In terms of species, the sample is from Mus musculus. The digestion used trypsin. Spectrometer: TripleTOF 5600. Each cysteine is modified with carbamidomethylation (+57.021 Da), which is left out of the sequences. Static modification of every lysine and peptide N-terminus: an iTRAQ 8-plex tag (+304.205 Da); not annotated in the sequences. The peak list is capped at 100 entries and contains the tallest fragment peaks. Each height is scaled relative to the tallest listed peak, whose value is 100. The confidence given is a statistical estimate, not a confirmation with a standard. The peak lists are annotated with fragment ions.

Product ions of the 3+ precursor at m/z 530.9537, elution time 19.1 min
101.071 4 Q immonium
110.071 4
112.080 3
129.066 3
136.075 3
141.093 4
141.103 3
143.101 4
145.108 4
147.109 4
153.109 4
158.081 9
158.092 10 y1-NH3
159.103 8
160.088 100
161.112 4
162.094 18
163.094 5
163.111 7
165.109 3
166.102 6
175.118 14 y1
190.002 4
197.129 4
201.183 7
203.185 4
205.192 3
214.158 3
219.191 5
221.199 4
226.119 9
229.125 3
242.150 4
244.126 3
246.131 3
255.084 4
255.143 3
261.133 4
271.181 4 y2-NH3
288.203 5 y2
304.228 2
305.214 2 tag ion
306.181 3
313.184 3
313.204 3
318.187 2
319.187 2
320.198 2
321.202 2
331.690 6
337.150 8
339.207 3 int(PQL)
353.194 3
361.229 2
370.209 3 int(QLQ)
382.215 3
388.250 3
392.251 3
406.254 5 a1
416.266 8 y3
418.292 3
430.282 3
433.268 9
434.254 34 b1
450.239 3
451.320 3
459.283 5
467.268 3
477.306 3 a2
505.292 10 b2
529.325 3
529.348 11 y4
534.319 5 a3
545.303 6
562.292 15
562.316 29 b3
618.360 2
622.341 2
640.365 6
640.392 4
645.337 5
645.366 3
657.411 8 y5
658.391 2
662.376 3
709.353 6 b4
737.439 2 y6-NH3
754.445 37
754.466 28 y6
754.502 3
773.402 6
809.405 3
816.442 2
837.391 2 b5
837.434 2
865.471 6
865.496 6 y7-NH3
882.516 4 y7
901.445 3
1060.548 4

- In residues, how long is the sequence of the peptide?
  Peptide length = 11 residues.

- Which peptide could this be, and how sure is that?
  * EAGM(+15.99)QPQLQIR - very strong, 99%

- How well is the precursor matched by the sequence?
  Theoretical m/z = 530.9574, thus error = -6.9 ppm.

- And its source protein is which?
  Hypoxia up-regulated protein 1 (Hyou1, Q9JKR6), residues 252 to 262.

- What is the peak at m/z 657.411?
  m/z 657.411 is identified as y5, representing the last 5 residues (QLQIR), charge 1+.

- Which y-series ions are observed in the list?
  y1, y2, y3, y4, y5, y6 and y7.